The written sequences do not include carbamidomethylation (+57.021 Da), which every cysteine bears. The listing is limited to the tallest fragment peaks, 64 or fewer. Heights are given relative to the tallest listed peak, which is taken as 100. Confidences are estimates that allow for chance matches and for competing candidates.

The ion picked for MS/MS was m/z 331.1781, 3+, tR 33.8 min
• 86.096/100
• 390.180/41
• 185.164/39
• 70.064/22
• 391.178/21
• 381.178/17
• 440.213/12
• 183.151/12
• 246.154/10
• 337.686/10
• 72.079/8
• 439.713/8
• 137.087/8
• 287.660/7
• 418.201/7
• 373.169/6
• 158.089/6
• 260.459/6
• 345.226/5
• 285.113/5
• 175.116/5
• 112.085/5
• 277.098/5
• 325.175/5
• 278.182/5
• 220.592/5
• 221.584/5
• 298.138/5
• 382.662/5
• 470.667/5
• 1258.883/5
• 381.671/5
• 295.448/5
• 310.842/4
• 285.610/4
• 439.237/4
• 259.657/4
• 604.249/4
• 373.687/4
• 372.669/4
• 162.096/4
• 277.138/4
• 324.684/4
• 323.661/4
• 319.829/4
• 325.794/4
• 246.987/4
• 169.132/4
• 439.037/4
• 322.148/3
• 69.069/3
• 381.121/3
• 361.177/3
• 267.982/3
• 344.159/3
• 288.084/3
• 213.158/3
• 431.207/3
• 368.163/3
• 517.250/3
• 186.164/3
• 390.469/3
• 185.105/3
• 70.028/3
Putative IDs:
  IVPIEGDAR + a sodium ion in place of a proton (+21.982 Da) (site open) (90%)
Source protein: C4-dicarboxylate ABC transporter substrate-binding protein (imp, I3R8S8) | Organism: Haloferax mediterranei | Neutral mass: 990.512 Da
Ion assignments:
• 86.096/100 imm(L/I)
• 390.180/41 y7++
• 185.164/39 a2
• 70.064/22 imm(P)
• 391.178/21 n/a
• 381.178/17 y7-H2O++
• 440.213/12 n/a
• 183.151/12 n/a
• 246.154/10 y2
• 337.686/10 n/a
• 72.079/8 imm(V)
• 439.713/8 y8++
• 137.087/8 n/a
• 287.660/7 n/a
• 418.201/7 y4
• 373.169/6 n/a
• 158.089/6 y1-NH3
• 260.459/6 n/a
• 345.226/5 n/a
• 285.113/5 y5++
• 175.116/5 y1
• 112.085/5 imm(R-NH3)
• 277.098/5 n/a
• 325.175/5 precursor-H2O+++
• 278.182/5 n/a
• 220.592/5 n/a
• 221.584/5 n/a
• 298.138/5 n/a
• 382.662/5 n/a
• 470.667/5 n/a
• 1258.883/5 n/a
• 381.671/5 y7-NH3++
• 295.448/5 n/a
• 310.842/4 n/a
• 285.610/4 n/a
• 439.237/4 n/a
• 259.657/4 n/a
• 604.249/4 n/a
• 373.687/4 n/a
• 372.669/4 n/a
• 162.096/4 n/a
• 277.138/4 n/a
• 324.684/4 n/a
• 323.661/4 n/a
• 319.829/4 n/a
• 325.794/4 n/a
• 246.987/4 n/a
• 169.132/4 n/a
• 439.037/4 n/a
• 322.148/3 n/a
• 69.069/3 n/a
• 381.121/3 n/a
• 361.177/3 y3
• 267.982/3 n/a
• 344.159/3 n/a
• 288.084/3 n/a
• 213.158/3 b2
• 431.207/3 y8-NH3++
• 368.163/3 n/a
• 517.250/3 n/a
• 186.164/3 n/a
• 390.469/3 n/a
• 185.105/3 n/a
• 70.028/3 n/a

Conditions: Sampled organism(s): Haloferax mediterranei ATCC 33500. Experimental condition: strain: R-4 (ATCC 33500); material: membrane fraction (detergent micelles); genotype: wild type; treatment: anaerobic with 50 mM nitrate (denitrifying); time: 6 days anaerobic incubation; medium: 20% salt water with 0.5% yeast extract; extract: Triton X-100 solubilised membrane proteins; method: reversed-phase peptide LC, positive ESI QTOF, Auto MS/MS. Protein digestion was performed with trypsin. Fragmentation | CID.